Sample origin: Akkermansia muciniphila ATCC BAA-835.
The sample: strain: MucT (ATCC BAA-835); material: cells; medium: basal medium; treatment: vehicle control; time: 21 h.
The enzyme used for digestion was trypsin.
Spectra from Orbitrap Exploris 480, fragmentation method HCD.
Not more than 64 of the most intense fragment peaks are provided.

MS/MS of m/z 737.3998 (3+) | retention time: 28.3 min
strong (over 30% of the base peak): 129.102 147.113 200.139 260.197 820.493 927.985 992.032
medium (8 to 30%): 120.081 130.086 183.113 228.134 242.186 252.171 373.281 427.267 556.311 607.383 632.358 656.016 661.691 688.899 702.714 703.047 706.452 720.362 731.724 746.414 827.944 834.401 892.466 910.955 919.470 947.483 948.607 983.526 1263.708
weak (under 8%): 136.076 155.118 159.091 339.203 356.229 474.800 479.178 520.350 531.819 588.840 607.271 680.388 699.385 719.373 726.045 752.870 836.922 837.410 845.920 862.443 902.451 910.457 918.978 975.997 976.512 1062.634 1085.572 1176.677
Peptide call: NLKAEYDLSNNKNVSFILK
Probability: 99%
Not ruled out: none in contention
Elemental formula: C99H160N26O31; Monoisotopic mass: 2209.1743 Da; Intensity explained: 85%; Species: Akkermansia muciniphila; Order taken from the database: none
Assigned peaks: y1-H2O = 129.102, a2 = 200.139, y16++ = 927.985, y17++ = 992.032, y2 = 260.197, y1 = 147.113, y7 = 820.493, y17+++ = 661.691, prec-NH3+++ = 731.724, y15++ = 892.466, y12++ = 688.899, b7 = 834.401, b2 = 228.134, b4 = 427.267, y5 = 607.383, y1-NH3 = 130.086, y14++ = 827.944, imm F = 120.081, y2-H2O = 242.186, y11 = 1263.708, y3 = 373.281, b16-H2O++ isotope = 910.955, y6 = 706.452, b5 = 556.311, y11++ = 632.358, b8 = 947.483, y13++ = 746.414, y17-NH3++ = 983.526, y9 = 1062.634, y16-H2O++ = 918.978, b16-H2O++ = 910.457, y10 = 1176.677, b17++ = 975.997, y10++ = 588.840, b6 = 719.373, b15-NH3++ = 837.410, y18+++ = 699.385, b3-NH3 = 339.203, y4 = 520.350, b15-H2O++ = 836.922, b13++ = 752.870, y8++ = 474.800, y9++ = 531.819, b15++ = 845.920, b3 = 356.229, internal AEYD = 479.178, y12-NH3++ = 680.388, imm Y = 136.076